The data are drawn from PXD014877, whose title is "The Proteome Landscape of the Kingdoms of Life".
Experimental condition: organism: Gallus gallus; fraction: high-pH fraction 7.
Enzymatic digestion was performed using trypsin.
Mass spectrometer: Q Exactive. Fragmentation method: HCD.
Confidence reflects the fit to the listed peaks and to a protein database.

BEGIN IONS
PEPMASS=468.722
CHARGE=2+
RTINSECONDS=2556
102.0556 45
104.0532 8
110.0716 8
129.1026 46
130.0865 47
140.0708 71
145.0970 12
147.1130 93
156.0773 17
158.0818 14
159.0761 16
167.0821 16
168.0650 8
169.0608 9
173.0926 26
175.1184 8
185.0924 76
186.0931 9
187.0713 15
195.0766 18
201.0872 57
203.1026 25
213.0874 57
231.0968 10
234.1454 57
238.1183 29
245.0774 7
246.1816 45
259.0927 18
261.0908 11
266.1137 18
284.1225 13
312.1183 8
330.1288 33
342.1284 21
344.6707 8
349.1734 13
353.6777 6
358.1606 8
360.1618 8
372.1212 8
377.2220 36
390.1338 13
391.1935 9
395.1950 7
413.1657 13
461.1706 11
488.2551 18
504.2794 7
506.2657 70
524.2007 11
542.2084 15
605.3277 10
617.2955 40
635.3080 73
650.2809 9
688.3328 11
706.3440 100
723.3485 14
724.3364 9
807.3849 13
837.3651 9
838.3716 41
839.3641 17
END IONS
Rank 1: ETAEEMVK - high, 99%
Elemental formula: C38H65N9O16S | Calculated mass: 935.4270 Da | Matched intensity: 64% | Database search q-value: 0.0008 | Measured neutral mass: 935.429 Da | Stretches of unproven order: none
Annotation:
a1	102.0556
immonium M	104.0532
y1-H2O	129.1026
y1-NH3	130.0865
TA-CO internal	145.0970
y1	147.1130
TA internal	173.0926
AE internal	201.0872
a2	203.1026
b2-H2O	213.0874
b2	231.0968
y2	246.1816
EE internal	259.0927
EM internal	261.0908
b3-H2O	284.1225
AEE-H2O internal	312.1183
AEE internal	330.1288
y6-H2O^2	344.6707
y6^2	353.6777
EMV internal	360.1618
EEM-H2O internal	372.1212
y3	377.2220
EEM internal	390.1338
y7-H2O^2	395.1950
b4-H2O	413.1657
AEEM internal	461.1706
y4-H2O	488.2551
y4	506.2657
b5-H2O	542.2084
y5-H2O	617.2955
y5	635.3080
y6-H2O	688.3328
y6	706.3440
y7	807.3849